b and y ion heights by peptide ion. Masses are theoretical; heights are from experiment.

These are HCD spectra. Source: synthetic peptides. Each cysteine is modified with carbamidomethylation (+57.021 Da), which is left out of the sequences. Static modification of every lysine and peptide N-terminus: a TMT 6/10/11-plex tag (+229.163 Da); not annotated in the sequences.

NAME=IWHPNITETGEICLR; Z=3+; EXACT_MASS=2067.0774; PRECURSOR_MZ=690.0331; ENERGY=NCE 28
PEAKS
175.119=0.10 y1
281.163=0.01 y4^2
288.203=0.02 y2
333.700=0.16 b3^2
343.254=0.24 b1
382.226=0.03 b4^2
439.248=0.82 b5^2
448.234=0.07 y3
495.790=0.22 b6^2
529.334=0.41 b2
546.314=0.07 b7^2
561.318=0.14 y4
610.835=0.11 b8^2
661.359=0.03 b9^2
666.393=1.00 b3
701.853=0.16 y12^2
747.382=0.31 y6
754.391=0.07 b11^2
810.933=0.02 b12^2
848.429=0.49 y7
877.488=0.02 b5
977.472=0.45 y8
990.572=0.02 b6
1078.520=0.89 y9
1191.604=0.30 y10
1305.647=0.15 y11
1402.699=0.09 y12

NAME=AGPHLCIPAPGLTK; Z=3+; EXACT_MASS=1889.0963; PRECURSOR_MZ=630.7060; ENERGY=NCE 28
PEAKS
296.674=0.14 b4^2
353.216=0.18 b5^2
372.744=0.81 y5^2
376.276=0.12 y1
408.263=0.03 y6^2
433.231=1.00 b6^2
456.789=0.28 y7^2
477.323=0.15 y2
489.773=0.80 b7^2
513.331=0.05 y8^2
538.300=0.10 b8^2
573.818=0.34 b9^2
590.407=0.05 y3
592.340=0.11 b4
593.347=0.06 y9^2
647.429=0.11 y4
650.855=0.02 b11^2
705.424=0.07 b5
707.397=0.03 b12^2
744.482=0.67 y5
815.519=0.09 y6
865.455=0.10 b6
912.572=0.84 y7
978.539=0.24 b7
1025.656=0.04 y8
1146.629=0.09 b9
1185.686=0.02 y9

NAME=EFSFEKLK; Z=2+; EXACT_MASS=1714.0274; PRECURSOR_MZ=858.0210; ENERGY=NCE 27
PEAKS
359.213=0.74 b1
376.276=0.94 y1
489.360=0.31 y2
506.281=0.36 b2
593.313=0.31 b3
605.384=0.20 y6^2
613.845=0.14 b6^2
670.387=0.49 b7^2
678.918=1.00 y7^2
740.382=0.18 b4
846.618=0.60 y3
869.424=0.50 b5
975.660=0.25 y4
1122.729=0.20 y5
1209.761=0.18 y6
1226.682=0.18 b6
1356.829=0.29 y7

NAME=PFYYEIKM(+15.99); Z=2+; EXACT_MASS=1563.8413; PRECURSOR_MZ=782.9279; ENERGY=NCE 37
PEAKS
166.053=0.02 y1
327.223=0.03 b1
474.291=0.45 b2
523.311=0.11 y2
636.395=0.08 y3
637.355=0.59 b3
700.405=0.44 b7^2
765.438=0.06 y4
800.418=0.44 b4
928.501=0.11 y5
929.461=1.00 b5
1042.545=0.49 b6
1091.564=0.06 y6

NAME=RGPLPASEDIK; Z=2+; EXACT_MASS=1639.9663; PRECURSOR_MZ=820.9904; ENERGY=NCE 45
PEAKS
375.745=0.02 b5^2
376.276=1.00 y1
386.271=0.59 b1
443.293=0.07 b2
489.360=0.83 y2
519.301=0.02 b8^2
540.346=0.03 b3
576.814=0.08 b9^2
604.387=0.16 y3
653.430=0.11 b4
750.482=0.04 b5
820.461=0.12 y5
988.551=0.29 y7
1037.594=0.14 b8
1152.621=0.80 b9
1255.710=0.05 y10
1265.705=0.04 b10

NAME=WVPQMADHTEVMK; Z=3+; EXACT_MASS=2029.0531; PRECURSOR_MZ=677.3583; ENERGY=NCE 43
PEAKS
376.276=0.35 y1
416.250=0.76 b1
507.316=0.38 y2
515.318=1.00 b2
597.800=0.05 b8^2
606.385=0.24 y3
612.371=0.01 b3
648.324=0.02 b9^2
712.845=0.01 b10^2
735.427=0.18 y4
740.429=0.24 b4
836.475=0.17 y5
871.470=0.05 b5
942.507=0.03 b6
973.534=0.03 y6
1057.534=0.13 b7
1088.561=0.01 y7
1159.598=0.01 y8

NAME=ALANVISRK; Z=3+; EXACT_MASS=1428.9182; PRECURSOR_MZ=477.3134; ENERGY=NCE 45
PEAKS
266.692=0.01 y2^2
301.207=0.35 b1
310.208=0.02 y3^2
366.750=0.01 y4^2
376.276=0.34 y1
414.291=0.44 b2
485.328=0.55 b3
508.824=0.03 y7^2
527.832=0.03 b8^2
532.377=0.01 y2
565.366=0.05 y8^2
599.371=1.00 b4
619.409=0.04 y3
698.440=0.21 b5
732.493=0.04 y4
811.524=0.03 b6
831.561=0.02 y5
945.604=0.04 y6
1016.641=0.06 y7
1129.725=0.01 y8

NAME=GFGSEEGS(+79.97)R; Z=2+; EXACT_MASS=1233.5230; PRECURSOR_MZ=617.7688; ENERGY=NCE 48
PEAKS
175.119=1.00 y1
287.192=0.85 b1
434.260=0.44 b2
491.282=0.67 b3
578.314=0.79 b4
707.356=0.51 b5
836.399=0.12 b6

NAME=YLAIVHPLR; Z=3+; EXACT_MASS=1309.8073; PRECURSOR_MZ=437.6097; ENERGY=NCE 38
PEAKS
175.119=0.38 y1
193.132=0.03 y3^2
261.661=0.13 y4^2
288.203=0.06 y2
385.256=0.89 y3
393.234=0.22 b1
506.318=0.40 b2
522.315=0.31 y4
577.355=1.00 b3
621.383=0.15 y5
690.439=0.47 b4
734.467=0.03 y6
789.507=0.11 b5
805.504=0.02 y7